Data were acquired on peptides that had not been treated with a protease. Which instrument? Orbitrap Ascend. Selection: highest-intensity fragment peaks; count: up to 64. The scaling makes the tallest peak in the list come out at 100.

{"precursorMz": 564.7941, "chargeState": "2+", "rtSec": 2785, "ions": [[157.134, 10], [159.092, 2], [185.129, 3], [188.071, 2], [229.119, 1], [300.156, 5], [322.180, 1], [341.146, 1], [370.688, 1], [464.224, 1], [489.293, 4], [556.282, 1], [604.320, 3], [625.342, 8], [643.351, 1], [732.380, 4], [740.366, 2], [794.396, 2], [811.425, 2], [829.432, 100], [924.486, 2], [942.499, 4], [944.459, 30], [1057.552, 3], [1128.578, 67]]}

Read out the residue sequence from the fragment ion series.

The neutral mass of the precursor (m/z 564.7941, 2+) is 1127.574 Da.

From a start of water plus a proton (19.018), the y ions read from the C-terminal end:
y ion 489.293: +470.275 = an unresolved gap
y ion 604.320: +115.027 = D
y ion 732.380: +128.060 = Q
y ion 829.432: +97.052 = P
y ion 944.459: +115.027 = D
y ion 1057.552: +113.093 = L/I
MH+ - last y ion: 71.03 = A

b series read N-terminus first; origin at a proton (1.007):
b2 185.129: +184.122 = a gap, perhaps A + L/I
b3 300.156: +115.027 = D
b ion 924.486: +624.330 = an unresolved gap
Last b -> MH+ - H2O (whole peptide): 186.08 = W

Joining the ladders at b 924.486 and y 489.293: 284.19 = a gap, perhaps K + R

These steps get as far as ALDPQD<284.19>W, leaving the gaps open. Each L may be isoleucine.

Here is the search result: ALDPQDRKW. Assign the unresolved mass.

RK weighs 284.196, for the gap of 284.19.
Total: 1127.572 Da calculated, 1127.574 Da from the precursor.

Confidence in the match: high, 99%
Annotation:
- 157.13: a2+
- 159.09: imm(W)
- 185.13: b2+
- 229.12: int LD
- 300.16: b3+
- 341.15: int DPQ
- 464.22: y7-NH3++
- 489.29: y3+
- 556.28: precursor-NH3++
- 604.32: y4+
- 625.34: int PQDRK
- 732.38: y5+
- 811.43: y6-H2O+
- 829.43: y6+
- 924.49: b8+
- 944.46: y7+
- 1057.55: y8+
- 1128.58: precursor+